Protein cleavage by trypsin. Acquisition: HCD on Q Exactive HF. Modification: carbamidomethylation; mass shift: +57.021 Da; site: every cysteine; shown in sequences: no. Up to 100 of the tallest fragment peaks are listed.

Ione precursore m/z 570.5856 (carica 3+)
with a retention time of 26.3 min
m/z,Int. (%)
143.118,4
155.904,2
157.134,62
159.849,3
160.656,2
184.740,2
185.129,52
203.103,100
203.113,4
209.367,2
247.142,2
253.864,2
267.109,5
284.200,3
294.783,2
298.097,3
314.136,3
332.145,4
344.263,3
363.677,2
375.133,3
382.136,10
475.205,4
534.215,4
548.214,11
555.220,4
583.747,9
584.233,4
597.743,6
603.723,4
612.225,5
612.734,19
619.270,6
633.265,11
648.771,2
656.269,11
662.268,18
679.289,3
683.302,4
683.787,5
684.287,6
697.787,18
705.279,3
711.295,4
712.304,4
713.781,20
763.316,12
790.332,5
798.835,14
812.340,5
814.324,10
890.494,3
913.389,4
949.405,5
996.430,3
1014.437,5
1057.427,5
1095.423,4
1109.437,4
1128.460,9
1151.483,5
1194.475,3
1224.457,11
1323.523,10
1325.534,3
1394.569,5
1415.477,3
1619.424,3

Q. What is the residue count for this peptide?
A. It contains 15 residues.

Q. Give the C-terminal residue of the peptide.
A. Serine (S)

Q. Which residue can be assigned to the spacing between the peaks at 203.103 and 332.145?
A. They sit 129.042 apart, and that matches glutamate (E) (residue mass 129.043).

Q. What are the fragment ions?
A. 203.10 (y2 +PS), 332.15 (y3 +E), 584.23 (y5 +DH), 814.32 (y7 +TE), 913.39 (y8 +V), 1014.44 (y9 +T), 656.27 (y11^2 +CH), 713.78 (y12^2 +N(deam)), 763.32 (y13^2 +V), 798.84 (y14^2 +A), 185.13 (b2 +IA), 284.20 (b3 +V), 314.14 (y3-18), 996.43 (y9-18), 679.29 (b6-17), 157.13 (a2), 267.11 (int. HE), 298.10 (int. CH), 375.13 (int. VN(deam)C), 382.14 (int. EDH)

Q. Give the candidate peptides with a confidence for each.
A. IAVN(deam)CHTVTEDHEPS
Conf.: confident

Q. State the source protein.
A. CTP synthase (pyrG, P74208), residues 538 to 552.